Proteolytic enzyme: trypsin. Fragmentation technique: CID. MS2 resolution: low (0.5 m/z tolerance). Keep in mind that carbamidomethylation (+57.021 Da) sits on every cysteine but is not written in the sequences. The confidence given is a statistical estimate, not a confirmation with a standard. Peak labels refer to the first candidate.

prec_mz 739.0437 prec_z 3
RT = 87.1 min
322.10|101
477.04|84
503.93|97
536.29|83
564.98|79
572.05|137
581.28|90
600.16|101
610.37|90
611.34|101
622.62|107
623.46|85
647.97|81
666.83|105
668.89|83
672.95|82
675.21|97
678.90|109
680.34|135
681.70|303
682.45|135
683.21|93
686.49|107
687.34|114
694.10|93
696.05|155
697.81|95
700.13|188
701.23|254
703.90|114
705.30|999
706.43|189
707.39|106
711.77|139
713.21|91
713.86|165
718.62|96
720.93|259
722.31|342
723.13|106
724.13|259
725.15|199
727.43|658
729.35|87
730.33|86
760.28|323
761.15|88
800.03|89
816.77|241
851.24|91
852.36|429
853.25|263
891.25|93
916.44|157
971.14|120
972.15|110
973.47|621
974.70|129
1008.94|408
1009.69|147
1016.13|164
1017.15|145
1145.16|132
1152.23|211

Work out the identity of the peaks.
705.30 y(18)+++
973.47 y(16)++
852.36 y(14)++
1008.94 y(17)++
760.28 y(12)++
701.23 y(5)
816.77 y(13)++
1016.13 y(8)
916.44 y(15)++
696.05 b(7)
572.05 y(4)
1145.16 y(9)
971.14 b(9)
622.62 y(10)++
322.10 y(2)
600.16 b(11)++
800.03 y(6)
564.98 b(6)-H2O

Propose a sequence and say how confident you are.
1. TPANQAIFQVESEVEHIFR, secure